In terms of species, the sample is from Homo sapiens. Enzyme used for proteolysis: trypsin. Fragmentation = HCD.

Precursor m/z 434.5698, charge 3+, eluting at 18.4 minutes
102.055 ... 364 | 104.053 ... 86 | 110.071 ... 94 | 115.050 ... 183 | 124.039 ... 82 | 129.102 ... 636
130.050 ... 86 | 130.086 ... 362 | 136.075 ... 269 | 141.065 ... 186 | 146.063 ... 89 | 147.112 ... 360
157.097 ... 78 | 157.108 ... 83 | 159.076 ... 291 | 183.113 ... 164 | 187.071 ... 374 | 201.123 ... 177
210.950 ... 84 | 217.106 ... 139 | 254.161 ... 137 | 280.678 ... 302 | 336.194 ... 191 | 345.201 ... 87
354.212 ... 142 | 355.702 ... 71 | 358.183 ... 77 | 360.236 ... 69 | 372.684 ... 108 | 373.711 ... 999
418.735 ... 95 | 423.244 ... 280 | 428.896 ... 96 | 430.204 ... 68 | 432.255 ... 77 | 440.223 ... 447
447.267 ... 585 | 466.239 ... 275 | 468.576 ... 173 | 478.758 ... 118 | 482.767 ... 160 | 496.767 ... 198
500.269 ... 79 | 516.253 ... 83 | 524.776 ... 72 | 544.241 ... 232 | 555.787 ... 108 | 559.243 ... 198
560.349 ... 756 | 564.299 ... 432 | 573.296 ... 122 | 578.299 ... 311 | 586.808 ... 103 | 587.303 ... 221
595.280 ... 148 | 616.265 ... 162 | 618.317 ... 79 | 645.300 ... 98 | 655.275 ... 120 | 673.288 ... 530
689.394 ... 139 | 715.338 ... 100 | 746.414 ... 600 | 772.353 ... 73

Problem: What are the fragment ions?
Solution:
102.055 → imm E
129.102 → y1-H2O
130.086 → y1-NH3
136.075 → imm Y
147.112 → y1
254.161 → b2
354.212 → y5^2
418.735 → y6^2
428.896 → precursor-NH3^3
440.223 → b7^2
466.239 → b4
496.767 → b8^2
516.253 → y8-NH3^2
524.776 → y8^2
564.299 → y9-H2O^2
573.296 → y9^2
578.299 → b9^2
595.280 → b5

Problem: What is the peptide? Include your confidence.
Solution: RPPDEQRLYK (firm)